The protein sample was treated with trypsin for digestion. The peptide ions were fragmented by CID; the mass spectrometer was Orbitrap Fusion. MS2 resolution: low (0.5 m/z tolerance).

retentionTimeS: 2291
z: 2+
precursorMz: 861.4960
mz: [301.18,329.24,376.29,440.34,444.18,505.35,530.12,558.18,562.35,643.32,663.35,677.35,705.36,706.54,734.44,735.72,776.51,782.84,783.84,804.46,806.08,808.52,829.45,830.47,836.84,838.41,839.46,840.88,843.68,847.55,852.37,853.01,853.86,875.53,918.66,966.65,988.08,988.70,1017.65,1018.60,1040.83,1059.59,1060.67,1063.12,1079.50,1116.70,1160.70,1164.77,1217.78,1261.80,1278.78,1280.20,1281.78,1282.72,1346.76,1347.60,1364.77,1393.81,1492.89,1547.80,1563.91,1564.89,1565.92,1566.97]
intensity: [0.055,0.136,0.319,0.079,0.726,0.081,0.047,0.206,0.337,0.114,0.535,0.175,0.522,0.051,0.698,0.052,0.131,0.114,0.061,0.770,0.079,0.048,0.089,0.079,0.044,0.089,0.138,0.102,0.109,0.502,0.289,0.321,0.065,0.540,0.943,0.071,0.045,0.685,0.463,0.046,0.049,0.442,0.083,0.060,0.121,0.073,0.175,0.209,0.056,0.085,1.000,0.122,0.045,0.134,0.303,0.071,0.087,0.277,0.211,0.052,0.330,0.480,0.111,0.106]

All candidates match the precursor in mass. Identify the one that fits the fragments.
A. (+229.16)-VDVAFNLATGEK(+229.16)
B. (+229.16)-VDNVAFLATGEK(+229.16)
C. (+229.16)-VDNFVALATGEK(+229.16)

Option C, (+229.16)-VDNFVALATGEK(+229.16). Tally of matched b and y ions: 16 for A, 18 for B and 22 for C.

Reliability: firm
Matched peaks: 301.18 a1, 329.24 b1, 376.29 y1, 444.18 b2, 505.35 y2, 558.18 b3, 562.35 y3, 663.35 y4, 677.35 a4, 705.36 b4, 706.54 b4 M+1, 734.44 y5, 776.51 a5, 804.46 b5, 829.45 y6-H2O, 847.55 y6, 852.37 p-H2O++, 875.53 b6, 918.66 y7, 988.70 b7, 1017.65 y8, 1018.60 y8 M+1, 1059.59 b8, 1060.67 b8 M+1, 1160.70 b9, 1164.77 y9, 1217.78 b10, 1261.80 y10-NH3, 1278.78 y10, 1346.76 b11, 1347.60 b11 M+1, 1393.81 y11